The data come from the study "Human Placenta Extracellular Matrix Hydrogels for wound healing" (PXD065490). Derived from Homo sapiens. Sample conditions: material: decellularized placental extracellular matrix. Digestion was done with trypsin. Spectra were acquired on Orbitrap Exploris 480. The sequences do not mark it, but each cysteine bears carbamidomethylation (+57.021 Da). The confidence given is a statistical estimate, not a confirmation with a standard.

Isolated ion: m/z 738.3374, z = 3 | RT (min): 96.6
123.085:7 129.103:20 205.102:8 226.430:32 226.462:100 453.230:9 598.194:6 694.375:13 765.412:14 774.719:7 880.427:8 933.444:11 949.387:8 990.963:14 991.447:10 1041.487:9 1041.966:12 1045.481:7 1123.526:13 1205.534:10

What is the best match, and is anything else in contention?
MTDTERDQIDQDAQIFMR [99%]

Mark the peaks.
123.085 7 none
129.103 20 none
205.102 8 a2
226.430 32 none
226.462 100 none
453.230 9 y3
598.194 6 none
694.375 13 y5
765.412 14 y6
774.719 7 none
880.427 8 none
933.444 11 y15++
949.387 8 none
990.963 14 y16++
991.447 10 none
1041.487 9 y17++
1041.966 12 none
1045.481 7 none
1123.526 13 y9
1205.534 10 none

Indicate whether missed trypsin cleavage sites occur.
The peptide has 1, after R6.

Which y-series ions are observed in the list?
y3, y5, y6, y9, y15, y16 and y17.

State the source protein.
Syntaxin-18 (STX18, Q9P2W9), residues 88 to 105.

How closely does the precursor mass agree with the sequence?
Referenced to the computed m/z of 738.3369, the error is +0.7 ppm.